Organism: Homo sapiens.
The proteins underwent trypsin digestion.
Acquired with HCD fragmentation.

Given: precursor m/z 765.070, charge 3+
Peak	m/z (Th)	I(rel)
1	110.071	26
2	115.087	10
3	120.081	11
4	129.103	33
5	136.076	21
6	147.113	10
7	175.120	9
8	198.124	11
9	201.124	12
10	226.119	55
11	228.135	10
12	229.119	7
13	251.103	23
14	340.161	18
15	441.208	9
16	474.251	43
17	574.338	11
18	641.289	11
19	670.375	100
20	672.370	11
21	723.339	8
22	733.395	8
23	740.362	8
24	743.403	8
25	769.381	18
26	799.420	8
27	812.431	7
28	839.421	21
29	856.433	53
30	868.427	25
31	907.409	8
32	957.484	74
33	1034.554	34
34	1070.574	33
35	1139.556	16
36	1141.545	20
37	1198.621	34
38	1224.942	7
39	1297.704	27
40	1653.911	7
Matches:
1. PQNTAEVQKVQLTGEPVPMAR [0.99]
Mods: none
Elemental formula: C98H165N29O32S
Matched intensity: 70%
Bond coverage: 15 of 20
Taxon: Homo sapiens
Annotated peaks:
- y1+, 175.120
- y4+, 474.251
- y6+, 670.375
- y7+, 799.420
- y8+, 856.433
- y9+, 957.484
- y10+, 1070.574
- y11+, 1198.621
- y12+, 1297.704
- y19++, 1034.554
- b2+, 226.119
- b3+, 340.161
- b4+, 441.208
- b6+, 641.289
- b7+, 740.362
- b8+, 868.427
- b15++, 812.431
- y4-NH3++, 229.119
- y8-NH3+, 839.421
- b7-NH3+, 723.339
- a2+, 198.124
- int VQ, 228.135